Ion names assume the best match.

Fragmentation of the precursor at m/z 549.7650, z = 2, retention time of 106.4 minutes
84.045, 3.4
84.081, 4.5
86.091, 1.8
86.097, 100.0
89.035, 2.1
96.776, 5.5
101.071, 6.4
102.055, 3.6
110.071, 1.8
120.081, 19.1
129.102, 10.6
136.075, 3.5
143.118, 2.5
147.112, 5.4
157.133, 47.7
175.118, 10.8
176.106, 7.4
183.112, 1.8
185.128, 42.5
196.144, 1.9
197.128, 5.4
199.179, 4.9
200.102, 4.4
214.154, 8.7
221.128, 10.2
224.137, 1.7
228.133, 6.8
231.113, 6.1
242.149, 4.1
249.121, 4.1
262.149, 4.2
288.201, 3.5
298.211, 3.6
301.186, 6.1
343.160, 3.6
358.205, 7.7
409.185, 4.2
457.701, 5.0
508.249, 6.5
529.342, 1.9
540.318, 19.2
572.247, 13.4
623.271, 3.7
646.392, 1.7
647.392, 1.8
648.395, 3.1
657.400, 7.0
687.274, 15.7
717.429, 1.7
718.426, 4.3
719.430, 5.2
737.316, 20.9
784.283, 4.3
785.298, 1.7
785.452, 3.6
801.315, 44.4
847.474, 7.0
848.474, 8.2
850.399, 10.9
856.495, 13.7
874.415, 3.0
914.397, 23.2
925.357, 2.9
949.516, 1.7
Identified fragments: {"86.097": "immonium L/I", "157.133": "a2+", "801.315": "y6+", "185.128": "b2+", "914.397": "y7+", "737.316": "y6-CH4SO+", "687.274": "y5+", "572.247": "y4+", "850.399": "y7-CH4SO+", "175.118": "y1+", "228.133": "int IN", "508.249": "y4-CH4SO+", "457.701": "y7++", "784.283": "y6-NH3+", "262.149": "y2+", "409.185": "y3+", "623.271": "y5-CH4SO+", "343.160": "int IND", "298.211": "b3+", "136.075": "immonium Y"}
Leading candidate: ALINDYM(+15.99)SR
Conf.: almost certain, 99%
Close rivals: -
Elemental formula: C46H75N13O16S
Calculated monoisotopic mass: 1097.5175 Da
Error: -1.9 ppm
Explained intensity: 62%
Bond coverage: 7 of 8
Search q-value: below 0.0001
Neutral mass: 1097.515 Da

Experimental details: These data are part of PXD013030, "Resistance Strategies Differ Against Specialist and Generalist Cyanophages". Sample conditions: organism: Synechococcus; treatment: cyanophage infection. Enzymatic digestion was performed using trypsin. These are HCD spectra acquired on Q Exactive.